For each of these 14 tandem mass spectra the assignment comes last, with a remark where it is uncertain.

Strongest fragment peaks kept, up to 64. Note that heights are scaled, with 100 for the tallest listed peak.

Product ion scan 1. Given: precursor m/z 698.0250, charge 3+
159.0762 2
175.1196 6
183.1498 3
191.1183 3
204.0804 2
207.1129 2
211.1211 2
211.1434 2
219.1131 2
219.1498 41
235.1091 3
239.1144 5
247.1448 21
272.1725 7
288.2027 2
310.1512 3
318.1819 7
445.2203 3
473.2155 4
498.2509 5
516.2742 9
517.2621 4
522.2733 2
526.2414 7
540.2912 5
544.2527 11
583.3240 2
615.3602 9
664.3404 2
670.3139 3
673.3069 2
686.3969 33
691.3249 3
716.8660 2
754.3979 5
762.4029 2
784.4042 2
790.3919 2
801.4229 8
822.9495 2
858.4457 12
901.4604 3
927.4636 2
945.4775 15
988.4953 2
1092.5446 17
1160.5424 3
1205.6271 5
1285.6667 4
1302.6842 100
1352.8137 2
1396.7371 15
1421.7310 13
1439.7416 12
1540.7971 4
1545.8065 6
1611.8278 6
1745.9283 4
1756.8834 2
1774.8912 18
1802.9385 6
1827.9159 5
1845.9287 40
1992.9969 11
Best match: VFAYATHPIFSGN[Deamidated]AVNNLR (prob. 99%)
Calculated monoisotopic mass: 2091.0538 Da | Observed mass: 2091.053 Da | Order taken from the database: V15-N17
Explained peaks: 175.1196 = y1; 183.1498 = PI-CO internal; 191.1183 = FA-CO internal; 207.1129 = AY-CO internal; 211.1211 = TH-CO internal; 211.1434 = PI internal; 219.1131 = FA internal; 219.1498 = a2; 235.1091 = AY internal; 239.1144 = TH internal; 247.1448 = b2; 288.2027 = y2; 310.1512 = ATH internal; 318.1819 = b3; 473.2155 = YATH internal; 615.3602 = y5; 686.3969 = y6; 784.4042 = y7-NH3; 790.3919 = b7; 801.4229 = y7; 858.4457 = y8; 927.4636 = y9-H2O; 945.4775 = y9; 988.4953 = y18-NH3++; 1092.5446 = y10; 1205.6271 = y11; 1285.6667 = y12-NH3; 1302.6842 = y12; 1421.7310 = y13-H2O; 1439.7416 = y13; 1540.7971 = y14; 1611.8278 = y15; 1756.8834 = y16-H2O; 1774.8912 = y16; 1827.9159 = y17-H2O; 1845.9287 = y17; 1992.9969 = y18

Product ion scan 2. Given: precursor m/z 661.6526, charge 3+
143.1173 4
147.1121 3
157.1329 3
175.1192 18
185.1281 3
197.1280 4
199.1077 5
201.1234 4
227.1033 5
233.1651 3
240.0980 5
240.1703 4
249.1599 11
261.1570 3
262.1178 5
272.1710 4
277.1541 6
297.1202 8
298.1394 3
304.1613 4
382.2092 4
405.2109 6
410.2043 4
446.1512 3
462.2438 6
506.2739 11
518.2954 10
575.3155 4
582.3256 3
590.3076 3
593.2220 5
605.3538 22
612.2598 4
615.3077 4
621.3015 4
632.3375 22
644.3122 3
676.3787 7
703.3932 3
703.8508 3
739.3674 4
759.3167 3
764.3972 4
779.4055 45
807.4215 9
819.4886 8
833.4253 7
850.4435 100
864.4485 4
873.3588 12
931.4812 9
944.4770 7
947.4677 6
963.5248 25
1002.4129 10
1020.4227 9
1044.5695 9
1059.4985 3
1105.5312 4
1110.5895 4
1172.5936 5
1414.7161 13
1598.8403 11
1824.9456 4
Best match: EQGLN[Deamidated]SENFIAFNLTER (prob. 90%); or EQGLNSEN[Deamidated]FIAFNLTER (prob. 5%)
The site of the modification is ambiguous.
Calculated monoisotopic mass: 1981.9381 Da | Observed mass: 1981.936 Da | Order taken from the database: E1-E7
Explained peaks for the leading candidate: 157.1329 = IA-CO internal; 175.1192 = y1; 185.1281 = IA internal; 240.0980 = b2-H2O; 262.1178 = NF internal; 297.1202 = b3-H2O; 304.1613 = y2; 405.2109 = y3; 410.2043 = b4-H2O; 446.1512 = N[Deamidated]SEN internal; 518.2954 = y4; 612.2598 = b6-H2O; 615.3077 = y5-NH3; 632.3375 = y5; 759.3167 = b7; 779.4055 = y6; 850.4435 = y7; 873.3588 = b8; 963.5248 = y8; 1002.4129 = b9-H2O; 1020.4227 = b9; 1110.5895 = y9

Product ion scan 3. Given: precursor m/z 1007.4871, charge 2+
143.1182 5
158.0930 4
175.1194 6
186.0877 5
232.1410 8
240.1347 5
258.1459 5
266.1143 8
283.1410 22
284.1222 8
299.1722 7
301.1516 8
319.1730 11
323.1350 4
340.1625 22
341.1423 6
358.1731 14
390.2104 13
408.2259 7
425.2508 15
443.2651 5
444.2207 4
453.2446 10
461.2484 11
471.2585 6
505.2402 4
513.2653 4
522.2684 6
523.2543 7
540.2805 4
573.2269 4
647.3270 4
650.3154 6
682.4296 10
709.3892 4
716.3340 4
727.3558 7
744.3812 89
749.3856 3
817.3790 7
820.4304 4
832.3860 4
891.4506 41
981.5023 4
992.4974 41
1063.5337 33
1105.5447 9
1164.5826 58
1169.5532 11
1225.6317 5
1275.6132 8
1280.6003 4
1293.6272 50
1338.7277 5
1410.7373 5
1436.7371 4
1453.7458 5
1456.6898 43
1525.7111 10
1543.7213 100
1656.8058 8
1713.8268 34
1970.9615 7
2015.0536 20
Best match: EK[Carbamyl]GISYETATFPWAASGR (prob. 90%)
Calculated monoisotopic mass: 2012.9592 Da | Observed mass: 2012.960 Da | Order taken from the database: E1-K2
Explained peaks: 158.0930 = y1-NH3; 175.1194 = y1; 232.1410 = y2; 240.1347 = GIS-H2O internal; 258.1459 = GIS internal; 283.1410 = b2-H2O; 284.1222 = b2-NH3; 301.1516 = b2; 319.1730 = y3; 340.1625 = b3-H2O; 341.1423 = b3-NH3; 358.1731 = b3; 390.2104 = y4; 443.2651 = a4; 444.2207 = y5-NH3; 453.2446 = b4-H2O; 461.2484 = y5; 471.2585 = b4; 540.2805 = b5-H2O; 647.3270 = y6; 727.3558 = y7-NH3; 744.3812 = y7; 832.3860 = b7-H2O; 891.4506 = y8; 992.4974 = y9; 1063.5337 = y10; 1164.5826 = y11; 1275.6132 = y12-H2O; 1293.6272 = y12; 1456.6898 = y13; 1525.7111 = y14-H2O; 1543.7213 = y14; 1656.8058 = y15; 1713.8268 = y16

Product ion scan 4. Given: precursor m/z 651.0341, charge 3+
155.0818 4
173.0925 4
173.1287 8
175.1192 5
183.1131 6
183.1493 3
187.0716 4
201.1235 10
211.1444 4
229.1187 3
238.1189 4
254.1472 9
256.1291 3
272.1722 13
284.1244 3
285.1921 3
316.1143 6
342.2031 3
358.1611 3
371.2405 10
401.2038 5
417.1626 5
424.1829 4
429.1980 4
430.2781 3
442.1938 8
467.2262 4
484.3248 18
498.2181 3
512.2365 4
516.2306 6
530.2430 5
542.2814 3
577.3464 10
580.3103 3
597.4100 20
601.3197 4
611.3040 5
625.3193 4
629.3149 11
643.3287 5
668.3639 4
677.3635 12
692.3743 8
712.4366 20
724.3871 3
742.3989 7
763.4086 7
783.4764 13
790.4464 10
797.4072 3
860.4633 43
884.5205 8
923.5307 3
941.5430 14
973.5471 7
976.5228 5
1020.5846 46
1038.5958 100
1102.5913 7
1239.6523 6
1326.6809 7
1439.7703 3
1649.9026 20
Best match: VTAEDILK[Carbamyl]PGTADILVPR (prob. 90%)
Calculated monoisotopic mass: 1950.0786 Da | Observed mass: 1950.080 Da | Order taken from the database: V1-T2, A3-E4
Explained peaks: 155.0818 = PG internal; 173.0925 = TA internal; 173.1287 = a2; 175.1192 = y1; 183.1131 = b2-H2O; 187.0716 = AD internal; 201.1235 = b2; 229.1187 = DI internal; 238.1189 = PGT-H2O internal; 254.1472 = b3-H2O; 256.1291 = PGT internal; 272.1722 = y2; 285.1921 = LK[Carbamyl] internal; 316.1143 = AED internal; 342.2031 = DIL internal; 358.1611 = EDI internal; 371.2405 = y3; 401.2038 = b4; 417.1626 = TAED internal; 429.1980 = AEDI internal; 442.1938 = PGTAD internal; 484.3248 = y4; 498.2181 = b5-H2O; 516.2306 = b5; 597.4100 = y5; 601.3197 = a6; 611.3040 = b6-H2O; 629.3149 = b6; 712.4366 = y6; 724.3871 = b7-H2O; 742.3989 = b7; 783.4764 = y7; 884.5205 = y8; 923.5307 = y9-H2O; 941.5430 = y9; 1020.5846 = y10-H2O; 1038.5958 = y10; 1239.6523 = b12

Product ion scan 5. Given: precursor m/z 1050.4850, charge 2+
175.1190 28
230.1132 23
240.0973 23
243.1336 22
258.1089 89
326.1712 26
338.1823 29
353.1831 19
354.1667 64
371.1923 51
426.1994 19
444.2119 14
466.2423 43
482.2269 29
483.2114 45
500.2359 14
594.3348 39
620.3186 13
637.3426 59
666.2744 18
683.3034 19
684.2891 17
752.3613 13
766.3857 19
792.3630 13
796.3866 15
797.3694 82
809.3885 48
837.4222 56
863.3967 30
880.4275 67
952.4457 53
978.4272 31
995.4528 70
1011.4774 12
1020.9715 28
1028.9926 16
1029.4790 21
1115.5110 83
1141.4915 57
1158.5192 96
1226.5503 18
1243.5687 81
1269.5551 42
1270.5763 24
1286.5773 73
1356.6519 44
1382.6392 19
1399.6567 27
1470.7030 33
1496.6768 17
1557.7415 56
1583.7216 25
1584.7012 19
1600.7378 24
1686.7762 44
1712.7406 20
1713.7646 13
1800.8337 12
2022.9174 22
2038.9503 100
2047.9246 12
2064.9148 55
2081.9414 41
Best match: QEIESNLQYDAGDK[Carbamyl]GAYR (prob. 90%)
Calculated monoisotopic mass: 2098.9556 Da | Observed mass: 2098.955 Da | Order taken from the database: Q1-E2, S5-N6, G12-D13, G15-A16
Explained peaks: 175.1190 = y1; 230.1132 = a2; 240.0973 = b2-H2O; 243.1336 = EI internal; 258.1089 = b2; 338.1823 = y2; 353.1831 = b3-H2O; 354.1667 = b3-NH3; 371.1923 = b3; 444.2119 = IESN internal; 466.2423 = y4; 482.2269 = b4-H2O; 483.2114 = b4-NH3; 500.2359 = b4; 620.3186 = y5-NH3; 637.3426 = y5; 683.3034 = b6-H2O; 684.2891 = b6-NH3; 792.3630 = y7-NH3; 796.3866 = b7-H2O; 797.3694 = b7-NH3; 809.3885 = y7; 863.3967 = y8-NH3; 880.4275 = y8; 978.4272 = y9-NH3; 995.4528 = y9; 1141.4915 = y10-NH3; 1158.5192 = y10; 1269.5551 = y11-NH3; 1286.5773 = y11; 1382.6392 = y12-NH3; 1399.6567 = y12; 1496.6768 = y13-NH3; 1583.7216 = y14-NH3; 1600.7378 = y14; 1712.7406 = y15-NH3

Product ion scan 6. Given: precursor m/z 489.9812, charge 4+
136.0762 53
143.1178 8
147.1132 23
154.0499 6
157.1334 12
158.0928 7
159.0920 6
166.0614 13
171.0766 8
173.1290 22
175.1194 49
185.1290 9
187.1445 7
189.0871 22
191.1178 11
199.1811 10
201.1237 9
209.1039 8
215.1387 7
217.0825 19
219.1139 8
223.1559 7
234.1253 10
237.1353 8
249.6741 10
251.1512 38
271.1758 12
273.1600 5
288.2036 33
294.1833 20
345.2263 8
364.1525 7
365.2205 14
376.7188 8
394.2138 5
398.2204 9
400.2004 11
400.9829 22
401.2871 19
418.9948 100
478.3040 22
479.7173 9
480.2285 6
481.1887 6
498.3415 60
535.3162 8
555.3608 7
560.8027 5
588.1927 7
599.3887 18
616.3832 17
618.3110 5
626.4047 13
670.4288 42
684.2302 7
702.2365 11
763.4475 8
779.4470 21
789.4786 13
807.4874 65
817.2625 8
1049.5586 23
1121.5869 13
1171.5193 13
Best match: SEFAENDAYVHATPLIR plus an aluminium ion in place of three protons (+23.958 Da), site not determined (prob. 90%)
Observed mass: 1955.896 Da
Explained peaks: 136.0762 = immonium Y; 158.0928 = y1-NH3; 175.1194 = y1; 189.0871 = a2; 191.1178 = FA-CO internal; 209.1039 = HA internal; 217.0825 = b2; 219.1139 = FA internal; 237.1353 = VH internal; 249.6741 = y4++; 271.1758 = y2-NH3; 288.2036 = y2; 364.1525 = b3; 400.2004 = YVH internal; 401.2871 = y3; 498.3415 = y4; 535.3162 = y9++; 588.1927 = b5; 599.3887 = y5; 670.4288 = y6; 684.2302 = b6-H2O; 702.2365 = b6; 789.4786 = y7-H2O; 807.4874 = y7; 817.2625 = b7

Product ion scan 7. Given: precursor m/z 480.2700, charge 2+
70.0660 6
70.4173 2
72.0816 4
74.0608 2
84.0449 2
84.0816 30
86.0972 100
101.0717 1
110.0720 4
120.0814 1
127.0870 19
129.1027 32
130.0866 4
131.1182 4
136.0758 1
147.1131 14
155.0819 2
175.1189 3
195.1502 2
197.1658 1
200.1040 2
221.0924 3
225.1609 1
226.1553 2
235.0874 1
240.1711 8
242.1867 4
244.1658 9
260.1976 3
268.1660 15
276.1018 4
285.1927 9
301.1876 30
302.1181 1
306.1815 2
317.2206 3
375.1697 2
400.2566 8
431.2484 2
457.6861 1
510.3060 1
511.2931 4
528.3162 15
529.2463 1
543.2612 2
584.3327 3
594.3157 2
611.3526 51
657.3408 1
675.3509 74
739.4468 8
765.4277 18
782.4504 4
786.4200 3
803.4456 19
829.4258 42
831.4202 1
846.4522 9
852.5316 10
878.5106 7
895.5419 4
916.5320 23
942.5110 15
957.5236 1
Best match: LK[Carbamyl]M[Oxidation]QVGPK (prob. 90%)
Calculated monoisotopic mass: 958.5270 Da | Observed mass: 958.525 Da | Order taken from the database: none
Explained peaks: 70.0660 = immonium P; 72.0816 = immonium V; 84.0449 = immonium Q-NH3; 84.0816 = immonium K-NH3; 86.0972 = immonium L/I; 101.0717 = immonium Q; 127.0870 = GP-CO internal; 129.1027 = y1-H2O; 130.0866 = y1-NH3; 147.1131 = y1; 155.0819 = GP internal; 226.1553 = y2-H2O; 244.1658 = y2; 268.1660 = b2-NH3; 276.1018 = M[Oxidation]Q internal; 285.1927 = b2; 301.1876 = y3; 375.1697 = M[Oxidation]QV internal; 400.2566 = y4; 511.2931 = y5-NH3; 528.3162 = y5; 543.2612 = b4-NH3; 611.3526 = y6-CH4SO; 675.3509 = y6; 782.4504 = y7-CH4SO; 829.4258 = y7-NH3; 846.4522 = y7

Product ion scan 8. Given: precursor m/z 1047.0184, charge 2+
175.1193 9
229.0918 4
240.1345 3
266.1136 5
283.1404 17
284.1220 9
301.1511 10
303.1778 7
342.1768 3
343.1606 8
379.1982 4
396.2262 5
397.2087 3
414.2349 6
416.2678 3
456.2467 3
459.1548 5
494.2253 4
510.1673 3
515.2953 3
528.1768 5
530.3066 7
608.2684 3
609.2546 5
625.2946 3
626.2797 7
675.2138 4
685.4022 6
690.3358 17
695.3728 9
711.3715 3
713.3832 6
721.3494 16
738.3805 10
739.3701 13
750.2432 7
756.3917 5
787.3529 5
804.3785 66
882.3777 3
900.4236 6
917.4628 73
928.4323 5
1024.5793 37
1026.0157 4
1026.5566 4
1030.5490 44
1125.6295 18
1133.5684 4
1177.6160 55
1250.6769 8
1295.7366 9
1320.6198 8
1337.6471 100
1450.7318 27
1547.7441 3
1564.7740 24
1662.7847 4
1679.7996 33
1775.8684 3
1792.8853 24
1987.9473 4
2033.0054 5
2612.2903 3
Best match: EK[Carbamyl]LDNLC[Carbamidomethyl]FIINC[Carbamidomethyl]NLQR (prob. 90%)
Calculated monoisotopic mass: 2092.0194 Da | Observed mass: 2092.022 Da | Order taken from the database: E1-K2, N13-L14
Explained peaks: 175.1193 = y1; 283.1404 = b2-H2O; 284.1220 = b2-NH3; 301.1511 = b2; 303.1778 = y2; 343.1606 = LDN internal; 396.2262 = b3-H2O; 397.2087 = b3-NH3; 414.2349 = b3; 456.2467 = LDNL internal; 530.3066 = y4; 625.2946 = b5-H2O; 626.2797 = b5-NH3; 690.3358 = y5; 738.3805 = b6-H2O; 739.3701 = b6-NH3; 756.3917 = b6; 787.3529 = y6-NH3; 804.3785 = y6; 917.4628 = y7; 1030.5490 = y8; 1177.6160 = y9; 1320.6198 = y10-NH3; 1337.6471 = y10; 1450.7318 = y11; 1547.7441 = y12-NH3; 1564.7740 = y12; 1662.7847 = y13-NH3; 1679.7996 = y13; 1775.8684 = y14-NH3; 1792.8853 = y14

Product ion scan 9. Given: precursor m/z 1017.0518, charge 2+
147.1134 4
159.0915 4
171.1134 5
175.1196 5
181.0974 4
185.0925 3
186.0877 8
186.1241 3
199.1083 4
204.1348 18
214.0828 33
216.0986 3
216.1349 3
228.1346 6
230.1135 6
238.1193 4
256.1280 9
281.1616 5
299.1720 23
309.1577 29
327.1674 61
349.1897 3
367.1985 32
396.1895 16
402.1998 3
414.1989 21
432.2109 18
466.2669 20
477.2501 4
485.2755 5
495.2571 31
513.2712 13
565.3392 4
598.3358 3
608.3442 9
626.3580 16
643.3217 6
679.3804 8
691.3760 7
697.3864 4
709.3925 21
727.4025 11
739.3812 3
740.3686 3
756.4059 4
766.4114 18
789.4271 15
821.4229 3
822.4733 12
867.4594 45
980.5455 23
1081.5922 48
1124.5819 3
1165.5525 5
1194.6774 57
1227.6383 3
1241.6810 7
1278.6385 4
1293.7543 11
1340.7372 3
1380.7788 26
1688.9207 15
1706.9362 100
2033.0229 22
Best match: [Formyl]-NAIPTQSVLTITSNVVYGK (prob. 85%); or other (prob. 15%)
Calculated monoisotopic mass: 2032.0841 Da | Observed mass: 2032.089 Da | Order taken from the database: N1-A2, P4-Q6
Explained peaks: 147.1134 = y1; 171.1134 = PT-CO internal; 181.0974 = PT-H2O internal; 186.0877 = a2; 186.1241 = y2-H2O; 199.1083 = PT internal; 204.1348 = y2; 214.0828 = b2; 216.0986 = QS internal; 230.1135 = TQ internal; 299.1720 = a3; 309.1577 = b3-H2O; 327.1674 = b3; 349.1897 = y3-H2O; 367.1985 = y3; 402.1998 = TSNV internal; 414.1989 = PTQS internal; 466.2669 = y4; 513.2712 = PTQSV internal; 565.3392 = y5; 679.3804 = y6; 766.4114 = y7; 821.4229 = b8-H2O; 867.4594 = y8; 980.5455 = y9; 1081.5922 = y10; 1194.6774 = y11; 1293.7543 = y12; 1380.7788 = y13; 1688.9207 = y16-H2O; 1706.9362 = y16

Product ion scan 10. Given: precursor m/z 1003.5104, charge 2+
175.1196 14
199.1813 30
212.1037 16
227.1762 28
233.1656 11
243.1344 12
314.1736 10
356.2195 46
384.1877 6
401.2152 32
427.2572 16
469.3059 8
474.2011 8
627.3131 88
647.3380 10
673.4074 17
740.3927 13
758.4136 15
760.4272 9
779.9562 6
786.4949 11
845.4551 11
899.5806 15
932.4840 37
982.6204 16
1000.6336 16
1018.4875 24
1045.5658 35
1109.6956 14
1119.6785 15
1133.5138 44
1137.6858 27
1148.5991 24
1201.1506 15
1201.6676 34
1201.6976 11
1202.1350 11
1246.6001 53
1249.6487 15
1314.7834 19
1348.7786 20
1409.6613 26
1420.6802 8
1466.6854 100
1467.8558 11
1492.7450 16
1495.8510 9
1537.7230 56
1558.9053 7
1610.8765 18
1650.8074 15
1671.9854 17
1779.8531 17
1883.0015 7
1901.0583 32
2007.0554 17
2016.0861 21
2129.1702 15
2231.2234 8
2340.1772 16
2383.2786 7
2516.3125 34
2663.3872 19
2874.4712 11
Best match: IIELAGYLDS[Formyl]YIPEPER (prob. 90%)
Calculated monoisotopic mass: 2005.0044 Da | Observed mass: 2005.006 Da | Order taken from the database: S10-Y11, P13-E14, P15-E16
Explained peaks: 175.1196 = y1; 199.1813 = a2; 227.1762 = b2; 243.1344 = IE internal; 314.1736 = ELA internal; 356.2195 = b3; 384.1877 = y3-NH3; 401.2152 = y3; 427.2572 = IELA internal; 469.3059 = b4; 627.3131 = y5; 740.3927 = y6; 760.4272 = b7; 1018.4875 = y8; 1133.5138 = y9; 1246.6001 = y10; 1409.6613 = y11; 1466.6854 = y12; 1537.7230 = y13; 1650.8074 = y14; 1779.8531 = y15

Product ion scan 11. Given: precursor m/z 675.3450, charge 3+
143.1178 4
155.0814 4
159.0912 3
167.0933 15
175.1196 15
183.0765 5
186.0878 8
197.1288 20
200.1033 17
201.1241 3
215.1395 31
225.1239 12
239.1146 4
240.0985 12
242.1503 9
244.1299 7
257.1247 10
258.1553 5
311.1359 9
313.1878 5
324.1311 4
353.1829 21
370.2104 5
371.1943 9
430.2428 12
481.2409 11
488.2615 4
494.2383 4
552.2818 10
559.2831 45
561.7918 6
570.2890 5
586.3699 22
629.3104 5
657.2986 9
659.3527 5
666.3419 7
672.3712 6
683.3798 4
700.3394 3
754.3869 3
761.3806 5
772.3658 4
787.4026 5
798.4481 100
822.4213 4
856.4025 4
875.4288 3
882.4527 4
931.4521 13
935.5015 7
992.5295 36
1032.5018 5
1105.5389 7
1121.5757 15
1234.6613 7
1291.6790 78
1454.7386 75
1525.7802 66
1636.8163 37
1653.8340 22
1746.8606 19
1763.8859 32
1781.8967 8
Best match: EIQQAYGIEH[Carbamidomethyl]PDAGVALR (prob. 70%); or EIQQAYGIE[Carbamidomethyl]HPDAGVALR (prob. 5%); or other (prob. 25%)
The site of the modification is ambiguous.
Observed mass: 2023.013 Da
Explained peaks for the leading candidate: 175.1196 = y1; 200.1033 = QA internal; 215.1395 = a2; 225.1239 = b2-H2O; 242.1503 = IQ internal; 257.1247 = QQ internal; 324.1311 = EH[Carbamidomethyl] internal; 353.1829 = b3-H2O; 370.2104 = IQQ internal; 371.1943 = b3; 481.2409 = b4-H2O; 494.2383 = GIEH[Carbamidomethyl] internal; 552.2818 = b5-H2O; 570.2890 = b5; 586.3699 = y6; 683.3798 = y7-H2O; 754.3869 = y14-H2O++; 772.3658 = b7-H2O; 798.4481 = y8; 882.4527 = y16-H2O++; 992.5295 = y9; 1032.5018 = b9; 1121.5757 = y10; 1234.6613 = y11; 1291.6790 = y12; 1454.7386 = y13; 1525.7802 = y14; 1636.8163 = y15-NH3; 1653.8340 = y15; 1763.8859 = y16-H2O; 1781.8967 = y16

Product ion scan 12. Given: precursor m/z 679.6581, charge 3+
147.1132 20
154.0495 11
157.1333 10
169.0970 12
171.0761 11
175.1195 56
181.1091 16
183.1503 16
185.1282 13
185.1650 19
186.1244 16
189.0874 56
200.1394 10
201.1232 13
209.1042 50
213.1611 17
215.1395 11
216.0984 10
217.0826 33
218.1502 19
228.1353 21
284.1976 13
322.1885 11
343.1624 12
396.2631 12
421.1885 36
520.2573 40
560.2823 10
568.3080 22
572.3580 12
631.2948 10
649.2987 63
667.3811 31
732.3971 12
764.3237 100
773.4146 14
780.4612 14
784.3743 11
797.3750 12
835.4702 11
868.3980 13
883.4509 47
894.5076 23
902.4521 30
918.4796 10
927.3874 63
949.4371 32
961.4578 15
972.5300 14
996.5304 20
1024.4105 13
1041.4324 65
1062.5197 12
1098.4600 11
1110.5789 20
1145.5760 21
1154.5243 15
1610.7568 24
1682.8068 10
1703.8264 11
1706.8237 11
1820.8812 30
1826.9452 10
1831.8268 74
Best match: SEPIK[Carbamidomethyl]GDVLNYDEVMDR (prob. 50%); or SEPIKGD[Carbamidomethyl]VLNYDEVMDR (prob. 20%); or other (prob. 30%)
The site of the modification is ambiguous.
Observed mass: 2035.952 Da
Explained peaks for the leading candidate: 175.1195 = y1; 185.1650 = VL-CO internal; 189.0874 = a2; 200.1394 = LN-CO internal; 213.1611 = VL internal; 217.0826 = b2; 228.1353 = LN internal; 396.2631 = PIK[Carbamidomethyl] internal; 421.1885 = y3; 520.2573 = y4; 568.3080 = PIK[Carbamidomethyl]GD internal; 631.2948 = y5-H2O; 649.2987 = y5; 667.3811 = PIK[Carbamidomethyl]GDV internal; 764.3237 = y6; 784.3743 = b7; 797.3750 = y13-NH3++; 883.4509 = b8; 927.3874 = y7; 996.5304 = b9; 1024.4105 = y8-NH3; 1041.4324 = y8; 1110.5789 = b10; 1154.5243 = y9; 1610.7568 = y13; 1706.8237 = y14-NH3; 1820.8812 = y15

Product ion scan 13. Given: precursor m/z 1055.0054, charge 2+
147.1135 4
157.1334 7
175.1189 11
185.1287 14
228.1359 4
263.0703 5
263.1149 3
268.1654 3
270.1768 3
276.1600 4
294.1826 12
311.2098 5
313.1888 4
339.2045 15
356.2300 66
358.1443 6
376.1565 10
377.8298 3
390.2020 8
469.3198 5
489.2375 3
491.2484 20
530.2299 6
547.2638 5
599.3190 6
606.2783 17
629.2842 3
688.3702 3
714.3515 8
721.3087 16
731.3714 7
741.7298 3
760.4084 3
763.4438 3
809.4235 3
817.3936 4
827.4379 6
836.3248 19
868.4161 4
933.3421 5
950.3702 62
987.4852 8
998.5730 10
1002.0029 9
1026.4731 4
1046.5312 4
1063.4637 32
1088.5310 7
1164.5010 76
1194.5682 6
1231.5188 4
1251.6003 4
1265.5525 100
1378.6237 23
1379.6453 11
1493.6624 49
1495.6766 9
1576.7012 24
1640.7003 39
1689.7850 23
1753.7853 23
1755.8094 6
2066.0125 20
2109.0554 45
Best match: ALK[Carbamyl]LM[Oxidation]DLTTLNDDDTNEK (prob. 90%)
Calculated monoisotopic mass: 2107.9943 Da | Observed mass: 2107.996 Da | Order taken from the database: A1-L2
Explained peaks: 147.1135 = y1; 157.1334 = a2; 185.1287 = b2; 228.1359 = LN internal; 263.0703 = M[Oxidation]D internal; 276.1600 = y2; 339.2045 = b3-NH3; 356.2300 = b3; 376.1565 = LM[Oxidation]D internal; 390.2020 = y3; 469.3198 = b4; 489.2375 = LM[Oxidation]DL internal; 491.2484 = y4; 599.3190 = b5-NH3; 606.2783 = y5; 714.3515 = b6-NH3; 721.3087 = y6; 731.3714 = b6; 827.4379 = b7-NH3; 836.3248 = y7; 933.3421 = y8-NH3; 950.3702 = y8; 1063.4637 = y9; 1164.5010 = y10; 1265.5525 = y11; 1378.6237 = y12; 1493.6624 = y13; 1576.7012 = y14-CH4SO; 1640.7003 = y14; 1689.7850 = y15-CH4SO; 1753.7853 = y15

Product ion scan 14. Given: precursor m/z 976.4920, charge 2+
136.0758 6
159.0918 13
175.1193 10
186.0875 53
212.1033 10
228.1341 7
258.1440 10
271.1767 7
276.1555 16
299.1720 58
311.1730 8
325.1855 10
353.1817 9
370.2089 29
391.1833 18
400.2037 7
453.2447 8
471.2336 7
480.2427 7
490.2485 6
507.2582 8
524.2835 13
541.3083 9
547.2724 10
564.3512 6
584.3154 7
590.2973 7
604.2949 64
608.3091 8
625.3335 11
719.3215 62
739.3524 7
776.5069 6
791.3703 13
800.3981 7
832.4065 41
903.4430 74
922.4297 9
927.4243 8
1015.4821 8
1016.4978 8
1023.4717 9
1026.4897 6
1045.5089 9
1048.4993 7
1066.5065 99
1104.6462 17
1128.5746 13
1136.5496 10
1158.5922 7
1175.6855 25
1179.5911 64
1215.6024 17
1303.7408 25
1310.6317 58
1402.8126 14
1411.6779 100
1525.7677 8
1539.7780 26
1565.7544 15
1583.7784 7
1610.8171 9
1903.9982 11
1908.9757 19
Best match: ANLAK[Formyl]TM[Oxidation]LYAINGGVDEK (prob. 80%); or ANLAKT[Formyl]M[Oxidation]LYAINGGVDEK (prob. 10%)
The site of the modification is ambiguous.
Observed mass: 1950.969 Da
Explained peaks for the leading candidate: 136.0758 = immonium Y; 186.0875 = b2; 258.1440 = y2-H2O; 271.1767 = a3; 276.1555 = y2; 299.1720 = b3; 353.1817 = b4-NH3; 370.2089 = b4; 391.1833 = y3; 490.2485 = y4; 547.2724 = y5; 604.2949 = y6; 903.4430 = b17++; 1048.4993 = y10-NH3; 1565.7544 = y14-NH3

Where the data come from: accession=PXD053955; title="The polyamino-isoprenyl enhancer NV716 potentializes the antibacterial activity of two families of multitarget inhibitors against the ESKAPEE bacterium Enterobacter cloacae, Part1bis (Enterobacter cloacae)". The sample derives from Enterobacter cloacae. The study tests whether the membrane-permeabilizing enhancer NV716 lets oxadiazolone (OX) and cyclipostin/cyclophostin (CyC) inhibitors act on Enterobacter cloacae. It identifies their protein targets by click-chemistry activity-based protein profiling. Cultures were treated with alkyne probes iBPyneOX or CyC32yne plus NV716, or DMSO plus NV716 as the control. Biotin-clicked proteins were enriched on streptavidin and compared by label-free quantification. Digestion protease: trypsin. Spectra from Q Exactive Plus. Note that fragments of known charge are reported as if singly charged.